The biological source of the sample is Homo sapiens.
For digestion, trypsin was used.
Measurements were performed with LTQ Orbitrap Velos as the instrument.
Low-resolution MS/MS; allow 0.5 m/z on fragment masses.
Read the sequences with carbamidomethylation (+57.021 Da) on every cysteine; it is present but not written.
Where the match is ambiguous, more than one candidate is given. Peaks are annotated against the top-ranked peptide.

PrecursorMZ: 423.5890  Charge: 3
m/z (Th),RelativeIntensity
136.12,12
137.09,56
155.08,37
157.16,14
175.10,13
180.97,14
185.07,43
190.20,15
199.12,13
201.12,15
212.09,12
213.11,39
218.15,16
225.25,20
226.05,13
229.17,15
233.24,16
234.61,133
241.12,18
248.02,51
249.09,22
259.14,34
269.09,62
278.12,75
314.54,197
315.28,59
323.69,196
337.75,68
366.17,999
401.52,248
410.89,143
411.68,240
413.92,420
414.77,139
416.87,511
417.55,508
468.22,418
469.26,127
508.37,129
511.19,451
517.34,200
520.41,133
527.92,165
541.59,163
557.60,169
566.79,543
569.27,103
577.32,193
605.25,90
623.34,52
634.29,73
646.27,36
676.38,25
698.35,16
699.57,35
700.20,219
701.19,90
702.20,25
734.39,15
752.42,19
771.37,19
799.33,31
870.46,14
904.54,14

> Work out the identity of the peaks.
155.08 → y1 +K(+8)
646.27 → y5
323.69 → y5^2
904.54 → y7 +EE
566.79 → y9^2 +VE
623.34 → b5
137.09 → y1-18
508.37 → y8-18^2
605.25 → b5-18
517.34 → y4 or y8^2
417.55 → precursor-18^3

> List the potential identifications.
- K(+8)VEEEEK(+8)LLK(+8): 0.98

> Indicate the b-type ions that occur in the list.
b5.

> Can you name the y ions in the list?
y1, y5, y7 and y9.